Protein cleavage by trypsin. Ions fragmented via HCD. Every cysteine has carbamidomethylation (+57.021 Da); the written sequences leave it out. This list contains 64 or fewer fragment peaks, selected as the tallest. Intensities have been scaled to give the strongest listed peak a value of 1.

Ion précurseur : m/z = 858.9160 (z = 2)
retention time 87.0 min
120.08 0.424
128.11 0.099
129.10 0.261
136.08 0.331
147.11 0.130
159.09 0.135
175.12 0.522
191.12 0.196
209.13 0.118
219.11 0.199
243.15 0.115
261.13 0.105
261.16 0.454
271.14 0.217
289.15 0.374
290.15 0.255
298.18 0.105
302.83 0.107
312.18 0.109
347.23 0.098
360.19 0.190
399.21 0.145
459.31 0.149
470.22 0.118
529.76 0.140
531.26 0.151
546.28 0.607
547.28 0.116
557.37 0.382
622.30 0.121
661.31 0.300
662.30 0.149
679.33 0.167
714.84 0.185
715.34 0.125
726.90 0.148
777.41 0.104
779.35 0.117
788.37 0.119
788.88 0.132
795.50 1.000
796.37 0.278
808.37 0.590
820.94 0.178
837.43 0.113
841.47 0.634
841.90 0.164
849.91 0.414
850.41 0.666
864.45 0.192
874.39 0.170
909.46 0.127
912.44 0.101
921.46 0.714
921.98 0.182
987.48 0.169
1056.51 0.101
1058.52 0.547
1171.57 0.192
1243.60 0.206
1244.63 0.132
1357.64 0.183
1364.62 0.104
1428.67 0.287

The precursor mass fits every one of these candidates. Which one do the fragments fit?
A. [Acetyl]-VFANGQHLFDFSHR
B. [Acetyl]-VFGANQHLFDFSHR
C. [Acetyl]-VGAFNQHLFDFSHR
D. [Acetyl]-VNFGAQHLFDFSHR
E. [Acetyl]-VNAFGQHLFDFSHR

Option: A; peptide: [Acetyl]-VFANGQHLFDFSHR. Tally of matched b and y ions: 23 for A, 18 for B, 15 for C, 15 for D and 17 for E.

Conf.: 0.85
Assigned peaks: immonium F = 120.08, y1 = 175.12, int(FA-CO) = 191.12, int(FA) = 219.11, a2 = 261.16, b2-H2O = 271.14, b2 = 289.15, y2 = 312.18, b3 = 360.19, y3 = 399.21, y8++ = 529.76, b5 = 531.26, y4 = 546.28, y10++ = 622.30, y5 = 661.31, y11++ = 679.33, y12++ = 714.84, b7-NH3 = 779.35, y13++ = 788.37, y13++ iso1 = 788.88, b7 = 796.37, y6 = 808.37, p-H2O++ = 849.91, p-NH3++ = 850.41, b8 = 909.46, y7 = 921.46, b9 = 1056.51, y8 = 1058.52, b10 = 1171.57, y10 = 1243.60, y11 = 1357.64, y12 = 1428.67